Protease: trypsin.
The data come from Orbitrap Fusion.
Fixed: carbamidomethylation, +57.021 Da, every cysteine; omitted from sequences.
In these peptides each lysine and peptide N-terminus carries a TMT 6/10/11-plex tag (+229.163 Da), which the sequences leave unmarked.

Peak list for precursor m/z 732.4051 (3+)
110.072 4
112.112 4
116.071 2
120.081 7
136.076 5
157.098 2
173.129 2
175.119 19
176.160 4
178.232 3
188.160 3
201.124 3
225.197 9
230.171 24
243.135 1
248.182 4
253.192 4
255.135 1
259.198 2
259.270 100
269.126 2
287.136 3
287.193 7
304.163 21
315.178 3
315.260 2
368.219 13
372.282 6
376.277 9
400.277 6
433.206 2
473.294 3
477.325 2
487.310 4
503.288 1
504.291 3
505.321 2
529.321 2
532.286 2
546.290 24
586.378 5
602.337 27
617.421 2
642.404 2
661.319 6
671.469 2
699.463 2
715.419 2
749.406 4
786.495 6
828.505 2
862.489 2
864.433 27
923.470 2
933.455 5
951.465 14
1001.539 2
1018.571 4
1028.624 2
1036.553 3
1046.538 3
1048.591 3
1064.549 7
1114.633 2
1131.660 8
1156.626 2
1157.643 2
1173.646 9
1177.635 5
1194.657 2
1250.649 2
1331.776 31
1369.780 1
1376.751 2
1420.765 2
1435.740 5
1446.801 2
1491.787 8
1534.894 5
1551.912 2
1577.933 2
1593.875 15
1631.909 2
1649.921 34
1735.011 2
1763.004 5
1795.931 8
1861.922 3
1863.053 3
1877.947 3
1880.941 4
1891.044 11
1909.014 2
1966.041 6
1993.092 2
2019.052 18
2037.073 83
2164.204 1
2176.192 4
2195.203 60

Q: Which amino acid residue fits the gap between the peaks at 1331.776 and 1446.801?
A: The match is asparagine (N) with deamidation: gap 115.025, residue mass 115.027.

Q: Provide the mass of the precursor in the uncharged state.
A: A neutral mass of 2194.193 Da follows from (m/z − 1.00728) × 3.

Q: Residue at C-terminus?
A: Arginine, i.e. R.

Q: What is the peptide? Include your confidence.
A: GISDFN[Deamidated]SILKDIEER [very high]

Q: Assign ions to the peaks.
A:
175.119	y1
304.163	y2
433.206	y3
546.290	y4
661.319	y5
1018.571	y6
1131.660	y7
1331.776	y9
1446.801	y10
1593.875	y11
1795.931	y13
1909.014	y14
287.193	b1
400.277	b2
487.310	b3
602.337	b4
749.406	b5
864.433	b6
951.465	b7
1064.549	b8
1177.635	b9
1534.894	b10
1649.921	b11
1763.004	b12
287.136	y2-NH3
1114.633	y7-NH3
933.455	b7-H2O
1046.538	b8-H2O
1631.909	b11-H2O
259.198	a1
372.282	a2
923.470	a7
1036.553	a8
1735.011	a12
2195.203	precursor
586.378	LKD internal
671.469	SILK internal
699.463	ILKD internal
715.419	KDIE internal
120.081	imm F
230.171	intact tag

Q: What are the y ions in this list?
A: y1, y2, y3, y4, y5, y6, y7, y9, y10, y11, y13 and y14.